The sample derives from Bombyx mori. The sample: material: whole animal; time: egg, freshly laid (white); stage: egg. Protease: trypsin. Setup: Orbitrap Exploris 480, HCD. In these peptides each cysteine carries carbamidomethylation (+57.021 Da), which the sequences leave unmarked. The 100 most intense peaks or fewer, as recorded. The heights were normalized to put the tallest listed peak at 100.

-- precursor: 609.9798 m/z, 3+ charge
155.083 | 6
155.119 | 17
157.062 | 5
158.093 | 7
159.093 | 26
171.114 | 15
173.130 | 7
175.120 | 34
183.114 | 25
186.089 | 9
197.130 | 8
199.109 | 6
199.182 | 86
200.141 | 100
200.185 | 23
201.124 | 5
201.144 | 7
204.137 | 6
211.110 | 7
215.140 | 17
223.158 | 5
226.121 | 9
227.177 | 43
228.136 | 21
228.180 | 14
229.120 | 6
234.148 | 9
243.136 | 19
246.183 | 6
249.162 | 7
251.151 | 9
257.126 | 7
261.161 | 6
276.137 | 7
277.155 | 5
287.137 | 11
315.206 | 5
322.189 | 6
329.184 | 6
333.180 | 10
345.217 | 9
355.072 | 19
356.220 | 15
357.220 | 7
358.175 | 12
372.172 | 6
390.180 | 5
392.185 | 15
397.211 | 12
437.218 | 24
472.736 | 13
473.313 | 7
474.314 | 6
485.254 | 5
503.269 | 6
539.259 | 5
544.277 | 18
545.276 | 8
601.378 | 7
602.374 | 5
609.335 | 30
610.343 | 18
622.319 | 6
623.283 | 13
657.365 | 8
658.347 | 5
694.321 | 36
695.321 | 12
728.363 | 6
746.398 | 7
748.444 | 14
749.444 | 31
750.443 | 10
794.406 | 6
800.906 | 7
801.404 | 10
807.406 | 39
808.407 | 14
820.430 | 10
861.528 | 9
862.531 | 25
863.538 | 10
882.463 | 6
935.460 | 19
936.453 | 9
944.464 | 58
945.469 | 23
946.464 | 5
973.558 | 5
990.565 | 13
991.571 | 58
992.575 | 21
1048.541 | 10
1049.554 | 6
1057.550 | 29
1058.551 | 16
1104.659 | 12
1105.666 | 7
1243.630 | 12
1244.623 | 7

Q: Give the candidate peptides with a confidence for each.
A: NLTANAWLHLAADFDR (99%)

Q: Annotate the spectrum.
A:
158.093 y1-NH3
159.093 imm W
175.120 y1
200.141 a2
201.144 a2 iso1
211.110 b2-NH3
228.136 b2
257.126 int ANA
287.137 int TAN
322.189 int HLA
329.184 b3
358.175 int TANA
372.172 int NAW
437.218 y3
472.736 y8++
485.254 int NAWL
622.319 y10++
623.283 y5
694.321 y6
695.321 y6 iso1
800.906 y14++
801.404 y14++ iso1
807.406 y7
808.407 y7 iso1
944.464 y8
945.469 y8 iso1
946.464 y8 iso2
1057.550 y9
1058.551 y9 iso1
1243.630 y10
1244.623 y10 iso1
Another precursor seems to contribute: ILEIFQNIVK (2+), giving b2 227.177, y2 246.183, b3 356.220, y4 473.313, y6 748.444, y7 861.528, y8 990.565